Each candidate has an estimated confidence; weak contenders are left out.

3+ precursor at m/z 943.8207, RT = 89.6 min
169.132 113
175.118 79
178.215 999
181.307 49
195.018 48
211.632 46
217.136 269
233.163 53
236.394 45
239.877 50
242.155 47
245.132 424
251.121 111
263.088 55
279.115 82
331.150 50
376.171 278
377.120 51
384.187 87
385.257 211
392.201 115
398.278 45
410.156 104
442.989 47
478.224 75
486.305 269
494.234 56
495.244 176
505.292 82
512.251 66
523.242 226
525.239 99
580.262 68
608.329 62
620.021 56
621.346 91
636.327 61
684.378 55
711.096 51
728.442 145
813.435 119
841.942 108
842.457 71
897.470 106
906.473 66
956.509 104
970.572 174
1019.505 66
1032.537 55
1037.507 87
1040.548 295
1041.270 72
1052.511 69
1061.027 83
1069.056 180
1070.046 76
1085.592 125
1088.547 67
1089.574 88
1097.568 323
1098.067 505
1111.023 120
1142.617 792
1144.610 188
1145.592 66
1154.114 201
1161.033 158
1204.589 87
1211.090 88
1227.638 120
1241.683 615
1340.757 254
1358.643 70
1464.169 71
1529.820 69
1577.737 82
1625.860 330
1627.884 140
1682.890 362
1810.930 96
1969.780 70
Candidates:
#1 IMMFIGGPATQGPGMVVGDELK(+114.04)TPIR, secure, 99%
Modifications: a diglycine remnant of ubiquitin on K22; Chemical formula: C124H205N33O36S3; Calculated mass: 2828.4387 Da; Precursor mass error: +0.6 ppm; Share of listed intensity explained: 67%; Bond coverage: 20 of 25; Measured neutral mass: 2828.440 Da; Residues the ladder does not order: I1-M2, P8-A9, P13-G14, E20-L21, P24-I25
Peak labels: y1 (175.118), y3 (385.257), y4 (486.305), y5 (728.442), y7 (970.572), y8 (1085.592), y9 (1142.617), y10 (1241.683), y10++ (621.346), y11 (1340.757), y14 (1625.860), y14++ (813.435), y15 (1682.890), y15++ (841.942), y16 (1810.930), y17++ (956.509), y19++ (1040.548), y20++ (1069.056), y21++ (1097.568), y22++ (1154.114), y23++ (1227.638), b2 (245.132), b3 (376.171), b4 (523.242), b5 (636.327), b10 (1019.505), b12 (1204.589), b14 (1358.643), y16-NH3++ (897.470), y21-H2O++ (1088.547), y22-NH3++ (1145.592), a2 (217.136), a4 (495.244), a5 (608.329), int MF-CO (251.121), int MM (263.088), int MF (279.115), int TQGP (384.187), int MFI (392.201), int MMF (410.156), y21++ iso1 (1098.067)

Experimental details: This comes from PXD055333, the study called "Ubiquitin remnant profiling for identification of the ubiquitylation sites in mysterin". Taxon: Homo sapiens. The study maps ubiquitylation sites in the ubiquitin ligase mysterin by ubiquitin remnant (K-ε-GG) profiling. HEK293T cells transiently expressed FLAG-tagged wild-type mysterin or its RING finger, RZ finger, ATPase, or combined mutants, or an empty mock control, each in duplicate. Conditions of this sample: strain: HEK293T; material: cells; genotype: mysterin RING finger mutant (H4014N) overexpression; extract: K-ε-GG ubiquitin remnant peptide enrichment. Protease for the digest: trypsin. Acquired on Orbitrap Fusion Lumos with HCD.